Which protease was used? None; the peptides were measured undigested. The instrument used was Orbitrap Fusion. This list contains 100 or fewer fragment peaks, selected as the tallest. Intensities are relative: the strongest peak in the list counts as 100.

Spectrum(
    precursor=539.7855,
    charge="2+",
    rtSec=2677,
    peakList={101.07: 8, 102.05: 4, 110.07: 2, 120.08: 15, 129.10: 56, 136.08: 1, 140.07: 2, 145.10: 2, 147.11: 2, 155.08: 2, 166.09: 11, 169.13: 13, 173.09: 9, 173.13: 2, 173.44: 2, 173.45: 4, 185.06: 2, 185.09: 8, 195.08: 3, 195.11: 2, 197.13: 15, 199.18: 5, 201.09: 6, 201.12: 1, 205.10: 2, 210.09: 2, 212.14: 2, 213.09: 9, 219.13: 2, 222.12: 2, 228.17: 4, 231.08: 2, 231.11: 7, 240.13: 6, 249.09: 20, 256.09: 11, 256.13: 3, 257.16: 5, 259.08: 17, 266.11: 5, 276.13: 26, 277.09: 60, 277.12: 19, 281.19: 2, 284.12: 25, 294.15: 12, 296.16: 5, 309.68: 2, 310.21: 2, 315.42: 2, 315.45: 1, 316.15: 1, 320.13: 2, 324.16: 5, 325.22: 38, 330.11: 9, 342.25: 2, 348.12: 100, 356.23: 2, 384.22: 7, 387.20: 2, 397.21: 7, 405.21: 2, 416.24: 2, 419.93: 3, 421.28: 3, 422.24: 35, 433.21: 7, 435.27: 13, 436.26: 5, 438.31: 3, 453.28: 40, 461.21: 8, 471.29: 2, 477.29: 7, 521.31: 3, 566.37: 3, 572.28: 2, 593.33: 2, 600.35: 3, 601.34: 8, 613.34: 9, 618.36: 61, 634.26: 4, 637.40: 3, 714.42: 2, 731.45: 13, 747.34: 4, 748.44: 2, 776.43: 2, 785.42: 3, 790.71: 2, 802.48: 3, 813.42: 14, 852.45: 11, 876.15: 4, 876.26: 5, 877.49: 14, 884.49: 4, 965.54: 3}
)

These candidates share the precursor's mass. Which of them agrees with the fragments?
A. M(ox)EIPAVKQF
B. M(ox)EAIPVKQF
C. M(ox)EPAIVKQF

Answer: B, M(ox)EAIPVKQF. Looking at matched b and y ions, we get 7 for A, 12 for B and 7 for C.

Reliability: very high, 99%
Explained peaks:
Imm-Q: 101.07
Imm-E: 102.05
Imm-F: 120.08
y1: 166.09
internal PV-28: 169.13
internal EA-28: 173.09
internal PV: 197.13
internal EA: 201.09
b2-64: 213.09
internal VK: 228.17
a2: 249.09
internal KQ: 257.16
b2-18: 259.08
y2-18: 276.13
b2: 277.09
y2-17: 277.12
b3-64: 284.12
y2: 294.15
y5^2: 309.68
internal IPV: 310.21
a3: 320.13
internal PVK: 325.22
b3-18: 330.11
b3: 348.12
internal VKQ: 356.23
b4-64: 397.21
y3-17: 405.21
y3: 422.24
a4: 433.21
internal IPVK: 438.31
internal PVKQ: 453.28
b4: 461.21
y4: 521.31
b6-64: 593.33
y5-17: 601.34
y5: 618.36
y6-17: 714.42
y6: 731.45
b7: 785.42
y7: 802.48